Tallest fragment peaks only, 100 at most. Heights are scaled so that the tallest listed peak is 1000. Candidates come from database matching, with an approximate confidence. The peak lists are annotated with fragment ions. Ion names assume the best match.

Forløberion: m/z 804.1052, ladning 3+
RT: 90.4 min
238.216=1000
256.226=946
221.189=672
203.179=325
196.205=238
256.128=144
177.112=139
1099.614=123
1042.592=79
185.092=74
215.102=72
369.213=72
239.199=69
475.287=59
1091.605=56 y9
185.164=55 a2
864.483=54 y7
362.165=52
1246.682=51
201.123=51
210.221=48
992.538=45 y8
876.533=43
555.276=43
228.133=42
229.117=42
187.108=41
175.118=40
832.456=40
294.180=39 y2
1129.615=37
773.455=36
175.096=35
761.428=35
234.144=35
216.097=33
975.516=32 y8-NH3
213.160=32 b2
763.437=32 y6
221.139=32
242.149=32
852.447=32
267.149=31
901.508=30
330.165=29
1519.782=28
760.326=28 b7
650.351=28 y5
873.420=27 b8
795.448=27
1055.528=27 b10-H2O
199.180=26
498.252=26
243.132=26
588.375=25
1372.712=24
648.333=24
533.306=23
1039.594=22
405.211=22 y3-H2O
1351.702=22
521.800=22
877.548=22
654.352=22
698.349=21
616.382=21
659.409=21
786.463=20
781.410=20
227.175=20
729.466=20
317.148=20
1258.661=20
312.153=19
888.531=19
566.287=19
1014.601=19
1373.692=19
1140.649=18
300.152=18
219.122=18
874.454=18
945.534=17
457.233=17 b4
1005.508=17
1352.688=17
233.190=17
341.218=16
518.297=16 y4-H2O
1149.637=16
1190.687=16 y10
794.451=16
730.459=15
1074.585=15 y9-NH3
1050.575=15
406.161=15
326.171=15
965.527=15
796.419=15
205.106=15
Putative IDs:
1. VIDESTDILSFVVQTLNLEFK (confidence 0.90)
Mass error: +10.7 ppm; Intensity explained: 9%; Bond coverage: 11 of 20; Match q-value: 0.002; From protein: Prolyl endopeptidase (A0A7M7LLY6); Protein positions: 763-783; Precursor neutral mass: 2409.294 Da

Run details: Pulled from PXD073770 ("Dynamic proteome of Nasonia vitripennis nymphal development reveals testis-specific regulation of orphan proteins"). This sample is of Nasonia vitripennis origin. Proteolytic enzyme: trypsin. MS/MS acquired on Q Exactive HF.